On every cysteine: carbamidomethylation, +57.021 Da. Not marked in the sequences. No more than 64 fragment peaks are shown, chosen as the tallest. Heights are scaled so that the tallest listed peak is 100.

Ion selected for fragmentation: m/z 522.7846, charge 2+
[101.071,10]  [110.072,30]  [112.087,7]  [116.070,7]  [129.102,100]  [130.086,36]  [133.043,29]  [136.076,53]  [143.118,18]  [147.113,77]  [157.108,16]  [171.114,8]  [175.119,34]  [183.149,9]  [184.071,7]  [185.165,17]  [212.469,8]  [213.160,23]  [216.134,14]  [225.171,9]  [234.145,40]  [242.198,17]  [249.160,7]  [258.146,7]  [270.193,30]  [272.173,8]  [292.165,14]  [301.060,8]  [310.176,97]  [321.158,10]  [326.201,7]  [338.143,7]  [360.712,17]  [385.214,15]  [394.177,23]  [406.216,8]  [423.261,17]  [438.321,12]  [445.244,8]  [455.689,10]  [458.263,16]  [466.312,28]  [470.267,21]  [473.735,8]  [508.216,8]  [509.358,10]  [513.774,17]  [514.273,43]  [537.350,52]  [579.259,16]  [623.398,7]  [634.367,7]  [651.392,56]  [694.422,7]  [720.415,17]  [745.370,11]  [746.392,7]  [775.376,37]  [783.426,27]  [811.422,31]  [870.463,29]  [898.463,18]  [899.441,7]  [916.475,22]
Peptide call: RIPVANCSK
Conf.: 0.99
Could also be: n/a
Formula: C43H77N15O13S
Theoretical neutral mass: 1043.5546 Da
Cleavages seen: 6 of 8
Protein match: Plexin-C1 (Plxnc1, Q9QZC2)
Protein positions: 449-457
Organism: Mus musculus
Residues whose order the peaks leave open: R1-I2, P3-V4
Identified fragments:
[101.071,10][unassigned]  [110.072,30][unassigned]  [112.087,7][immonium R-NH3]  [116.070,7][unassigned]  [129.102,100][y1-H2O]  [130.086,36][y1-NH3]  [133.043,29][immonium C(cam)]  [136.076,53][unassigned]  [143.118,18][internal VA-CO]  [147.113,77][y1]  [157.108,16][unassigned]  [171.114,8][internal VA]  [175.119,34][unassigned]  [183.149,9][unassigned]  [184.071,7][unassigned]  [185.165,17][unassigned]  [212.469,8][unassigned]  [213.160,23][unassigned]  [216.134,14][y2-H2O]  [225.171,9][unassigned]  [234.145,40][y2]  [242.198,17][a2]  [249.160,7][unassigned]  [258.146,7][unassigned]  [270.193,30][b2]  [272.173,8][unassigned]  [292.165,14][unassigned]  [301.060,8][unassigned]  [310.176,97][unassigned]  [321.158,10][unassigned]  [326.201,7][b6²⁺]  [338.143,7][unassigned]  [360.712,17][unassigned]  [385.214,15][unassigned]  [394.177,23][y3]  [406.216,8][b7²⁺]  [423.261,17][unassigned]  [438.321,12][a4]  [445.244,8][unassigned]  [455.689,10][unassigned]  [458.263,16][unassigned]  [466.312,28][b4]  [470.267,21][unassigned]  [473.735,8][unassigned]  [508.216,8][y4]  [509.358,10][a5]  [513.774,17][precursor-H2O²⁺]  [514.273,43][precursor-NH3²⁺]  [537.350,52][b5]  [579.259,16][y5]  [623.398,7][a6]  [634.367,7][b6-NH3]  [651.392,56][b6]  [694.422,7][unassigned]  [720.415,17][unassigned]  [745.370,11][unassigned]  [746.392,7][unassigned]  [775.376,37][y7]  [783.426,27][a7]  [811.422,31][b7]  [870.463,29][a8]  [898.463,18][b8]  [899.441,7][unassigned]  [916.475,22][unassigned]

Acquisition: organism=Mus musculus. Sample conditions: genotype: wild type; material: forebrain; extract: integral membrane fraction (carbonate-extracted); time: adult. Protease for the digest: trypsin.